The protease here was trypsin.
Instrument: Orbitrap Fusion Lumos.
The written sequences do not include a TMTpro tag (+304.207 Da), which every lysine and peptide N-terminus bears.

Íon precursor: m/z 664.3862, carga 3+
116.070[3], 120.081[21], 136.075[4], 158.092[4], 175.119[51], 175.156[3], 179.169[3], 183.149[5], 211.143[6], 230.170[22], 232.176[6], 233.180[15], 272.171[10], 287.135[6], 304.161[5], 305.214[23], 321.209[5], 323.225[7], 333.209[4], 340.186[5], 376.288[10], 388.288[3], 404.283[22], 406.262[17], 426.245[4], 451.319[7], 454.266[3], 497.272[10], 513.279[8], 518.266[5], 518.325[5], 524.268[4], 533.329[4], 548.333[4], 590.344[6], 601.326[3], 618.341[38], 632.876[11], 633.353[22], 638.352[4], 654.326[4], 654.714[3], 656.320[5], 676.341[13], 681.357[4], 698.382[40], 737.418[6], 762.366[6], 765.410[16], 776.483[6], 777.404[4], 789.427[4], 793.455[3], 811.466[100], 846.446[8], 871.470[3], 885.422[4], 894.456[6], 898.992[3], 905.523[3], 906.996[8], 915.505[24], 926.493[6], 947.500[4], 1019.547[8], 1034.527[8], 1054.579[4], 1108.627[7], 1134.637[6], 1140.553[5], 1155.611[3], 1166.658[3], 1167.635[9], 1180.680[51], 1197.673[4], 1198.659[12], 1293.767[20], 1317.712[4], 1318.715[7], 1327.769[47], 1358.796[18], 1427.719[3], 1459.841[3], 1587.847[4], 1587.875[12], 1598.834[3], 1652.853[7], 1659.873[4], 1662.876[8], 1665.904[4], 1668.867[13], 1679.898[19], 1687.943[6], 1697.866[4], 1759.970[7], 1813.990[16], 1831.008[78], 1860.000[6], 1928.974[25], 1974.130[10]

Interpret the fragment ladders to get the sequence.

Precursor at m/z 664.3862 and 3+, hence neutral mass 1990.137 Da.

y ladder (C-terminus first), start = water + proton (19.018):
y1 175.119: +156.101 = R
y2 304.161: +129.042 = E
y ion 601.326: +297.165 = a gap, not read here
y ion 698.382: +97.056 = P
y ion 811.466: +113.084 = L/I
y ion 926.493: +115.027 = D
y ion 1358.796: +432.303 = K(+304.21)
y ion 1587.875: +229.079 = a gap, perhaps D + N
The gap from the last y ion to the whole peptide (MH+) is 403.27, which corresponds to V with the terminal +304.21

b ions read from the N-terminal end; the starting point is a proton (1.007):
b1 404.283: +403.276 = V with the terminal +304.21
b2 518.325: +114.042 = N
b3 633.353: +115.028 = perhaps D
b5 1180.680: +547.327 = a gap, perhaps D + K(+304.21)
b6 1293.767: +113.087 = L/I

Together the steps give VN<115.028>KDLP<297.165>ER, with each open stretch written as its mass. Each L may be isoleucine.

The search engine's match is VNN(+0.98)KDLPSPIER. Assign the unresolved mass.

115.028 = N(+0.98) (calculated 115.027)
297.165 = SPI (calculated 297.169)
Peptide mass: 1990.134 Da (calculated).

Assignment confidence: 99%
Peak labels: y1-NH3+ at 158.092; y1+ at 175.119; y2-NH3+ at 287.135; y2+ at 304.161; intact tag at 305.214; internal PIE at 340.186; a1+ at 376.288; b1+ at 404.283; y4-NH3+ at 497.272; b2+ at 518.325; internal PSPIE at 524.268; b4++ at 533.329; y5+ at 601.326; b3+ at 633.353; y6-NH3+ at 681.357; y6+ at 698.382; y10++ at 737.418; internal NN(+0.98)KD at 777.404; y7-H2O+ at 793.455; y7+ at 811.466; y8+ at 926.493; b5+ at 1180.680; b6+ at 1293.767; y9+ at 1358.796; b8-H2O+ at 1459.841; y11+ at 1587.875